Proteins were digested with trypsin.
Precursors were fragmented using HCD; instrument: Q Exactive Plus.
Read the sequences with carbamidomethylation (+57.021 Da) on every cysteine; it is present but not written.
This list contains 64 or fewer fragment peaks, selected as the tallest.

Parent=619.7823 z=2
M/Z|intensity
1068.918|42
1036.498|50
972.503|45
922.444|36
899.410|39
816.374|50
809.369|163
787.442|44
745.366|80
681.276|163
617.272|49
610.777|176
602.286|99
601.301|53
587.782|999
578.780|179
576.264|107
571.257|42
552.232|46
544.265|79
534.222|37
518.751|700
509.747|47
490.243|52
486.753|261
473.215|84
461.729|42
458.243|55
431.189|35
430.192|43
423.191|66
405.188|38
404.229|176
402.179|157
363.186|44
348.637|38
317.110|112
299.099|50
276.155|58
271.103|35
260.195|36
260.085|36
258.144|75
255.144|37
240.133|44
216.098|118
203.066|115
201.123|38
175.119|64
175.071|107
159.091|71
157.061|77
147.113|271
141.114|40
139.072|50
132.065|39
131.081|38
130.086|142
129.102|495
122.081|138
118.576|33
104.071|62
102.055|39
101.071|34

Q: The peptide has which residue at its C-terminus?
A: K, that is, lysine.

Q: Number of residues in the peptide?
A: 11 amino acid residues.

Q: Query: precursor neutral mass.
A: It is 1237.550 Da, since (m/z − 1.00728) × 2 gives that value.

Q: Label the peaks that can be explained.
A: 102.055 is imm. E | 129.102 is y1-H2O | 130.086 is y1-NH3 | 147.113 is y1 | 175.071 is a2 | 203.066 is b2 | 258.144 is y2-H2O | 260.085 is b3 | 276.155 is y2 | 299.099 is b4-H2O | 317.110 is b4 | 405.188 is y6(2+) | 423.191 is y3 | 430.192 is b5 | 458.243 is y8-CH4SO(2+) | 461.729 is y7(2+) | 486.753 is y9-CH4SO(2+) | 490.243 is y8(2+) | 509.747 is y9-H2O(2+) | 518.751 is y9(2+) | 534.222 is y4-H2O | 544.265 is y10-CH4SO(2+) | 552.232 is y4 | 576.264 is y10(2+) | 587.782 is precursor-CH4SO(2+) | 610.777 is precursor-H2O(2+) | 681.276 is y5 | 745.366 is y6-CH4SO | 809.369 is y6 | 816.374 is b8 | 899.410 is b9-CH4SO | 922.444 is y7 | 972.503 is y9-CH4SO | 1036.498 is y9

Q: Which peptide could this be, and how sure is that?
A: {"SDGGLKEEM(+15.99)EK": "confident"}

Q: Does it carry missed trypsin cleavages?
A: Uncut after K6; total 1.